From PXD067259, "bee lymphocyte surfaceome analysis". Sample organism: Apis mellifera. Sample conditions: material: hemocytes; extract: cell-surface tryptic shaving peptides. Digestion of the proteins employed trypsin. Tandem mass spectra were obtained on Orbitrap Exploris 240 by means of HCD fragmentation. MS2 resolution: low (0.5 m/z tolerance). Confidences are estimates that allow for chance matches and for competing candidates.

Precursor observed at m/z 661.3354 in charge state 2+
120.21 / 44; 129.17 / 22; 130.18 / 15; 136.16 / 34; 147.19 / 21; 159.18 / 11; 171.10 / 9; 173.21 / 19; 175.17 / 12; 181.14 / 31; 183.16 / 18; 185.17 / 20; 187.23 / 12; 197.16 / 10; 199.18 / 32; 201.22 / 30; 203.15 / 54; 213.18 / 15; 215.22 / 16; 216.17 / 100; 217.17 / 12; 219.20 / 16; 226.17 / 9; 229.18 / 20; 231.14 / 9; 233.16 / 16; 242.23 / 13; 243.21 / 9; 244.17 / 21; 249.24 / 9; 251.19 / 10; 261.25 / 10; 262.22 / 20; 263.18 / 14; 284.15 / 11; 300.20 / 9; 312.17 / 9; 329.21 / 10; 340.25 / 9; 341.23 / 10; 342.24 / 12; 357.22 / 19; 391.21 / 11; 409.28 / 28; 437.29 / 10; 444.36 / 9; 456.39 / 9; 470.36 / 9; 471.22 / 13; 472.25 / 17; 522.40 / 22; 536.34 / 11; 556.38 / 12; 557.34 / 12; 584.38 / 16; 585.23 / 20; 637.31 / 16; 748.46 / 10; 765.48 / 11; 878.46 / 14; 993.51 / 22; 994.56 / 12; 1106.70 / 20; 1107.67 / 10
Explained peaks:
120.21: F immonium
129.17: y1-H2O
147.19: y1
199.18: b2-NH3
216.17: b2
244.17: y2-H2O
262.22: y2
312.17: b3-NH3
329.21: b3
409.28: y3
444.36: b4
522.40: y4
637.31: y5
748.46: y6-NH3
765.48: y6
878.46: y7
993.51: y8
994.56: y8 isotope
1106.70: y9
1107.67: y9 isotope
Call: SQIDIQDLFDK 99%
Modifications: none
Monoisotopic mass: 1320.6561 Da
Share of listed intensity explained: 41%
Bonds covered: 9 of 10
Protein match: Lipid droplet-regulating VLDL assembly factor AUP1 (409427, A0A7M7LR68)
Protein positions: 2-12
Order not fixed by the main ion series: S1-Q2